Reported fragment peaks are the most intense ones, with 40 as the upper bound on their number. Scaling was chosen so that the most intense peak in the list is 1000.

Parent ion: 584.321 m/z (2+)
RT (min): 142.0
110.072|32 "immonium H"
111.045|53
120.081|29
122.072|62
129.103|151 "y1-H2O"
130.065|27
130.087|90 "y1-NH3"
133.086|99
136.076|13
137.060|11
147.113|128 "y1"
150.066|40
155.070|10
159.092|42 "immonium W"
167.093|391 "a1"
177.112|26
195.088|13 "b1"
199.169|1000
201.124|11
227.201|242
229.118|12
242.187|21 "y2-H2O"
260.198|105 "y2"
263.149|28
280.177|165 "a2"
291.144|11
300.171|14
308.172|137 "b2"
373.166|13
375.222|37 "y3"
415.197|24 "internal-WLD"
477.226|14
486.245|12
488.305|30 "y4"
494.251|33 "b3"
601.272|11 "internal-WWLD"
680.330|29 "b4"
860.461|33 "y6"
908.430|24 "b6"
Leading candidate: [+57.0215]-HLWWLDLK
P(correct): 55%
Runners-up: H[+57.0215]LWWLDLK (35%)
Too few site-determining ions to place the modification firmly.
Protein: Hemopexin (HPX, A0A8C0T7L3)

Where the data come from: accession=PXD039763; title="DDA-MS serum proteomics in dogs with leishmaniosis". The biological source of the sample is Canis lupus familiaris. Conditions of this sample: material: serum; extract: SCX elution 100 mM NH4HCO3. The digest was prepared with trypsin. The measurements were made on Q Exactive.